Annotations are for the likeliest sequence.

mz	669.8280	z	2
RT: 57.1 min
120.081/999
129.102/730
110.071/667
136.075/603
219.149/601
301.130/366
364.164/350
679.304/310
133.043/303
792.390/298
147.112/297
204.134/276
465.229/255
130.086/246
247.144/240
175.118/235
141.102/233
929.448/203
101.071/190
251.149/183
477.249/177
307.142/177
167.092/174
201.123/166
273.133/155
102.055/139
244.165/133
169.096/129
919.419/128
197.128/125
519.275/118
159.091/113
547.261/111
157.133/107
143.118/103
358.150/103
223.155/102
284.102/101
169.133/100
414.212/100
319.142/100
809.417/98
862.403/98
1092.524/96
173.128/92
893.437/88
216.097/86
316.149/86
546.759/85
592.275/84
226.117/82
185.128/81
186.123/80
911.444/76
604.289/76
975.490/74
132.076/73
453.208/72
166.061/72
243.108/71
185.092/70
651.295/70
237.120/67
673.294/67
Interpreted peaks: none made
Best hit: unidentified
Precursor neutral mass: 1337.641 Da

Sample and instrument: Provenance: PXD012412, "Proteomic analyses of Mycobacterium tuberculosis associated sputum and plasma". Organisms in this study: Mycobacterium tuberculosis and Homo sapiens. Sample conditions: extract: FASP tryptic digest. For digestion, trypsin was used. The fragmentation method was HCD, and the measurements were made on Q Exactive.